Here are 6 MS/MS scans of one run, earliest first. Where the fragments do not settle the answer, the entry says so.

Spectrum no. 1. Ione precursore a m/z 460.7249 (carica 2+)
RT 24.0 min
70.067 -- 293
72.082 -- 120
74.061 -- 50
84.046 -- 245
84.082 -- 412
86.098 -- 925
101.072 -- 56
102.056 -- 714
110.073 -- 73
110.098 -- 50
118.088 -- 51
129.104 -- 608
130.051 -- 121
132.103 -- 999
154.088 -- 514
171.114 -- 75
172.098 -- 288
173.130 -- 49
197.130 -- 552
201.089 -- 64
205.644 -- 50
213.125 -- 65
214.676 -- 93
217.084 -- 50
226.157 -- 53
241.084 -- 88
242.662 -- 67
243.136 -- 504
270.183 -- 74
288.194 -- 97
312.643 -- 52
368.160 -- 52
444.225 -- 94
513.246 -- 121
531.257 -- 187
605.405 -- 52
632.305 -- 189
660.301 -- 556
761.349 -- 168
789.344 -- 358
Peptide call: REASSEEL
Match confidence: almost certain
Competing matches: none in contention
Modified residues: none | Bond coverage: 4 of 7 | Taxon: Homo sapiens
Peak labels: 132.103 -> y1, 86.098 -> Imm-L/I, 102.056 -> Imm-E, 660.301 -> b6, 243.136 -> y2-H2O, 789.344 -> b7, 84.046 -> Imm-E-H2O, 632.305 -> a6, 531.257 -> b5, 761.349 -> a7, 513.246 -> b5-H2O, 444.225 -> b4, 201.089 -> int(EA), 217.084 -> int(SE)

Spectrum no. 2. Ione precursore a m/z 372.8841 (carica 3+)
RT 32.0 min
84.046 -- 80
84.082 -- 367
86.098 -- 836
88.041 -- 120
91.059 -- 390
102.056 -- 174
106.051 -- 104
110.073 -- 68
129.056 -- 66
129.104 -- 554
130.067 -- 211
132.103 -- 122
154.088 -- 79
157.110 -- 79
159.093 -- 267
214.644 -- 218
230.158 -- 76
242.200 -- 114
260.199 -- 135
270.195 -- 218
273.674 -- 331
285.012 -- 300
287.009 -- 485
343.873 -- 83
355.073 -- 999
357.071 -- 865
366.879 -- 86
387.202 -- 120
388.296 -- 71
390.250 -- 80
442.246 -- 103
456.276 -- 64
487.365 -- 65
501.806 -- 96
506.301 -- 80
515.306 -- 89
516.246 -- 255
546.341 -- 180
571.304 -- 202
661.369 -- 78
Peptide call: RIWDGVRKS
Match confidence: almost certain
Competing matches: none in contention
Modified residues: none | Bond coverage: 5 of 8 | Taxon: Homo sapiens
Peak labels: 86.098 -> Imm-L/I, 84.082 -> Imm-K-NH3, 273.674 -> y5++, 159.093 -> Imm-W, 270.195 -> b2, 571.304 -> b4, 546.341 -> y5, 88.041 -> y1-H2O, 242.200 -> a2, 106.051 -> y1, 366.879 -> p-H2O+++, 506.301 -> b8++, 390.250 -> y3, 661.369 -> y6, 456.276 -> b3

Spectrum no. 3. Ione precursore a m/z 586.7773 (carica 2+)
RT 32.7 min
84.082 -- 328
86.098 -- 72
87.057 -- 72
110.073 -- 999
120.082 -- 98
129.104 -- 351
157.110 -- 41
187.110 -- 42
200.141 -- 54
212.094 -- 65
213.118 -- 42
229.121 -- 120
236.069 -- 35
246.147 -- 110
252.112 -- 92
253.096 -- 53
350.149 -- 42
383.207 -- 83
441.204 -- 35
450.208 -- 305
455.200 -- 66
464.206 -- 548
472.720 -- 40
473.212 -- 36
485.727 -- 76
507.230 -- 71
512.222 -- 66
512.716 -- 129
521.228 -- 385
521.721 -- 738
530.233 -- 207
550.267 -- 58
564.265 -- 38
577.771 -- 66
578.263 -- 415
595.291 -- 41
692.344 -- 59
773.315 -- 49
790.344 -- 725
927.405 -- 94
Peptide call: REYEPDHNL
Match confidence: almost certain
Competing matches: none in contention
Modified residues: none | Bond coverage: 4 of 8 | Taxon: Homo sapiens
Peak labels: 110.073 -> Imm-H, 790.344 -> b6, 464.206 -> b7++, 578.263 -> b4, 521.228 -> b8++, 512.716 -> b8-NH3++, 229.121 -> y2-NH3, 246.147 -> y2, 927.405 -> b7, 252.112 -> int(HN), 383.207 -> y3, 86.098 -> Imm-L/I, 87.057 -> Imm-N, 455.200 -> b7-H2O++, 512.222 -> b8-H2O++, 577.771 -> p-H2O++, 550.267 -> a4, 253.096 -> int(DH), 773.315 -> b6-NH3, 350.149 -> int(PDH), 595.291 -> y5

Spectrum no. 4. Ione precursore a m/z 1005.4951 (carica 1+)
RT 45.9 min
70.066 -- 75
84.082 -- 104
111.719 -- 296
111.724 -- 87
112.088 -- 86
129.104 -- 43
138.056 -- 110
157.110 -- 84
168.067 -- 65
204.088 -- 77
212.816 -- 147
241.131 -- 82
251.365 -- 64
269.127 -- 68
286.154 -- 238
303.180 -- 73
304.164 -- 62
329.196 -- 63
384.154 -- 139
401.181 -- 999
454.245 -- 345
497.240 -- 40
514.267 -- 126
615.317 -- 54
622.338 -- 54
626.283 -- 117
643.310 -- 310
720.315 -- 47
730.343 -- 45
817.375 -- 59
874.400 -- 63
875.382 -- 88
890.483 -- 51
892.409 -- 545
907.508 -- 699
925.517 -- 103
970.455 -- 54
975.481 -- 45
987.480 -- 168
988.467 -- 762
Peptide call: REDLESSGL
Match confidence: almost certain
Competing matches: none in contention
Modified residues: none | Bond coverage: 7 of 8 | Taxon: Homo sapiens
Peak labels: 401.181 -> b3, 988.467 -> p-NH3, 643.310 -> b5, 286.154 -> b2, 987.480 -> p-H2O, 514.267 -> b4, 626.283 -> b5-NH3, 112.088 -> Imm-R-NH3, 874.400 -> b8, 817.375 -> b7, 615.317 -> a5, 730.343 -> b6, 497.240 -> b4-NH3

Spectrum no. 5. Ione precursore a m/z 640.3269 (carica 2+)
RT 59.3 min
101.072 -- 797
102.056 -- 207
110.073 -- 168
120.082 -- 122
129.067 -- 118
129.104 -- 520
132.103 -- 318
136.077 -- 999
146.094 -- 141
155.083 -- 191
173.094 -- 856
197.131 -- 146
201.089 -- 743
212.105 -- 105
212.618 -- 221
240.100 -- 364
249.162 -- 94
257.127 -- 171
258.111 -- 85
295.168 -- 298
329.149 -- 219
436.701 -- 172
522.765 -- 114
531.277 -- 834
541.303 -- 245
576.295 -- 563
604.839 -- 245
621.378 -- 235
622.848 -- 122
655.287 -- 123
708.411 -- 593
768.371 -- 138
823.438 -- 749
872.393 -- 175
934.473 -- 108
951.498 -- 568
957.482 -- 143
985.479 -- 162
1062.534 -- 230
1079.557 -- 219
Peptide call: AEQQDSGRLYL
Match confidence: almost certain
Competing matches: none in contention
Modified residues: none | Bond coverage: 8 of 10 | Taxon: Homo sapiens
Peak labels: 136.077 -> Imm-Y, 173.094 -> a2, 531.277 -> y9-H2O++, 101.072 -> Imm-Q, 823.438 -> y7, 201.089 -> b2, 708.411 -> y6, 951.498 -> y8, 240.100 -> int(EQ-H2O), 132.103 -> y1, 295.168 -> y2, 621.378 -> y5, 1062.534 -> y9-NH3, 1079.557 -> y9, 329.149 -> b3, 102.056 -> Imm-E, 872.393 -> b8, 436.701 -> b8++, 257.127 -> int(QQ), 985.479 -> b9, 957.482 -> a9, 934.473 -> y8-NH3, 258.111 -> int(EQ)

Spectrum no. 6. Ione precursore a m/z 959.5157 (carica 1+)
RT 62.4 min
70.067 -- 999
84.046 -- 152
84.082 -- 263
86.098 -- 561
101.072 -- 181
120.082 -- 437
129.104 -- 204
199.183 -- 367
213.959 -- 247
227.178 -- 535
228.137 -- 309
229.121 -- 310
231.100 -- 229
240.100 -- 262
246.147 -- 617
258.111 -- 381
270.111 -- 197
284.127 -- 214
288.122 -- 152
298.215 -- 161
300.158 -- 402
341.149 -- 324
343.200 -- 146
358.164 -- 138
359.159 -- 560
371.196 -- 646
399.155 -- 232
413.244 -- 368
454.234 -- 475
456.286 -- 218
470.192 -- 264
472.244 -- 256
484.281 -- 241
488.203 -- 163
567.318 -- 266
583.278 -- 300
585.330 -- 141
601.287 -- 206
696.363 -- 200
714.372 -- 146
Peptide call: LADATIEIN
Match confidence: more likely than not
Competing matches: ILADATEQV (less likely)
More than one peptide fits the precursor and some of the fragments.
Peak labels, taking the likeliest candidate: 371.196 -> b4, 246.147 -> y2, 86.098 -> Imm-L/I, 359.159 -> int(ADAT), 454.234 -> b5-H2O, 300.158 -> b3, 258.111 -> int(ADA), 228.137 -> y2-H2O, 567.318 -> b6-H2O, 472.244 -> b5, 696.363 -> b7-H2O, 270.111 -> int(DAT-H2O), 84.046 -> Imm-E-H2O, 288.122 -> int(DAT), 343.200 -> a4, 714.372 -> b7, 585.330 -> b6

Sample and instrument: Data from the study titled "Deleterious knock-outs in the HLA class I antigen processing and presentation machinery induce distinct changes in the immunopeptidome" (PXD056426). Source species: Homo sapiens. The sample: strain: HAP1; material: cultured cells; extract: HLA class I immunopeptides (W6/32 immunoprecipitation). No digest: the peptides were measured without adding a protease. Run on Q Exactive HF, fragmented with HCD.